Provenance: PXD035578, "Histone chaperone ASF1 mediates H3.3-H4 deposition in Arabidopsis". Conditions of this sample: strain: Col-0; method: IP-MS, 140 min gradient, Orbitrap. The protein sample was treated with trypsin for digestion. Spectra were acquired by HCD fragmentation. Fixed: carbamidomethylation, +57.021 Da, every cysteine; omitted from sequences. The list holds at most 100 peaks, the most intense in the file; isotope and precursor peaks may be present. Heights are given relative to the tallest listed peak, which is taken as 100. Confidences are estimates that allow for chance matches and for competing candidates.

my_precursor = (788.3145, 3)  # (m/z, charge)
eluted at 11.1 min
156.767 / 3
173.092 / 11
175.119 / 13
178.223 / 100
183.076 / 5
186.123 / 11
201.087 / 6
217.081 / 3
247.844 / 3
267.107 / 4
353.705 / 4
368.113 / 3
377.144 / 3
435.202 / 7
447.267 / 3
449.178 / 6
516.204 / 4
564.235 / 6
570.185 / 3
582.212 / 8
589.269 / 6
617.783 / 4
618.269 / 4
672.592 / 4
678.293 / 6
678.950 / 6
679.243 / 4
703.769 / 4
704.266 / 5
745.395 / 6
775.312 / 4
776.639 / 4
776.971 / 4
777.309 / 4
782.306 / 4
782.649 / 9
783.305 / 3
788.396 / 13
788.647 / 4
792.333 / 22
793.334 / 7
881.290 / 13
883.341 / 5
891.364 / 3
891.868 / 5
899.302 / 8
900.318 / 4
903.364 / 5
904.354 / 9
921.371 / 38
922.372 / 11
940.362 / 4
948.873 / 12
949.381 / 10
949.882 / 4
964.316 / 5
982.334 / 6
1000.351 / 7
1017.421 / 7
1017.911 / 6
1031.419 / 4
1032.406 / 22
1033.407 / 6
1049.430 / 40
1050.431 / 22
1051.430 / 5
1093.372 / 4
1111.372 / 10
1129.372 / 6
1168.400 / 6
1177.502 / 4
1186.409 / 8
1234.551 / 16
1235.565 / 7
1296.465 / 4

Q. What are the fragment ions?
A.
173.09,a2
175.12,y1
183.08,b2-H2O
186.12,int. GK
201.09,b2
217.08,int. DT
267.11,int. EH
435.20,y3
449.18,b4-H2O
516.20,y8-H2O++
564.24,y4
582.21,b5
589.27,y9++
617.78,y10++
678.29,y5
679.24,b6-H2O
775.31,y6-NH3
782.31,parent-H2O+++
782.65,parent-NH3+++
792.33,y6
793.33,y6 iso1
881.29,b8-H2O
891.36,y15++
891.87,y15++ iso1
899.30,b8
903.36,y7-H2O
904.35,y7-NH3
921.37,y7
922.37,y7 iso1
940.36,y16-NH3++
948.87,y16++
949.38,y16++ iso1
949.88,y16++ iso2
982.33,b9-H2O
1000.35,b9
1017.42,y17++
1031.42,y8-H2O
1032.41,y8-NH3
1033.41,y8-NH3 iso1
1049.43,y8
1050.43,y8 iso1
1051.43,y8 iso2
1111.37,b10-H2O
1129.37,b10
1168.40,b11-H2O
1186.41,b11
1234.55,y10
1235.57,y10 iso1

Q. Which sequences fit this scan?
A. EAEHDDSDTEGKQENNEMER (0.99)

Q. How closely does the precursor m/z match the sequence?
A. The deviation from the calculated m/z of 788.3157 is -1.5 ppm.

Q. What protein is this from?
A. Sister chromatid cohesion protein PDS5 homolog A (PDS5A, B6EUB3), residues 1556 to 1575 (not unique: other genes encoding it, 4).

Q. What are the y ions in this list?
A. y1, y3, y4, y5, y6, y7, y8, y9, y10, y15, y16 and y17.